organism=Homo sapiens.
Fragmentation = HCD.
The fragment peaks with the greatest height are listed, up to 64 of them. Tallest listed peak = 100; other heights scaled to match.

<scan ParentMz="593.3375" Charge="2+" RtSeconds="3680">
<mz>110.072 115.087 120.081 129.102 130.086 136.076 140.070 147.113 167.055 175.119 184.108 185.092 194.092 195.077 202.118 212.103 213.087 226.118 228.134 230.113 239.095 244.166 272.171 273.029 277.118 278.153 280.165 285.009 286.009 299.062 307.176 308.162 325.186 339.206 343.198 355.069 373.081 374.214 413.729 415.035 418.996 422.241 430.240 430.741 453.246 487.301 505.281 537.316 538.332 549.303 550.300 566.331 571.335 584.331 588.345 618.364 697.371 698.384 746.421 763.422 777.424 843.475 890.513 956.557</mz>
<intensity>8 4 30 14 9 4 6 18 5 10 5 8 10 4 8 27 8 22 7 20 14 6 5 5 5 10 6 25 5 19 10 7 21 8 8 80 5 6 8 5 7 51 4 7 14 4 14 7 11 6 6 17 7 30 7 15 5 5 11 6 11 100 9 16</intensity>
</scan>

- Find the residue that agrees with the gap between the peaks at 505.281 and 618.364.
  The distance between the peaks is 113.083, which fits the residue mass of leucine or isoleucine (L/I), 113.084.

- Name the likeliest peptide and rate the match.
  1. QTLPQLNIMK - firm, 99%

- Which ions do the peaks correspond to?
  129.102 → y1-H2O
130.086 → y1-NH3
147.113 → y1
202.118 → a2
212.103 → b2-H2O
213.087 → b2-NH3
226.118 → internal PQ
228.134 → internal LN
230.113 → b2
278.153 → y2
325.186 → b3-H2O
343.198 → b3
374.214 → y3-NH3
413.729 → y7-NH3^2
422.241 → y7^2
453.246 → internal PQLN
505.281 → y4
550.300 → b5-H2O
566.331 → internal PQLNI
584.331 → precursor-H2O^2
618.364 → y5
697.371 → internal PQLNIM
746.421 → y6
777.424 → b7-H2O
843.475 → y7
890.513 → b8-H2O
956.557 → y8

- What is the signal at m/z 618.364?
  mz=618.364; ion=y5; description=the last 5 residues (LNIMK), charge 1+

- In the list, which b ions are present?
  b2 and b3.

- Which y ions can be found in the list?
  y1, y2, y4, y5, y6, y7 and y8.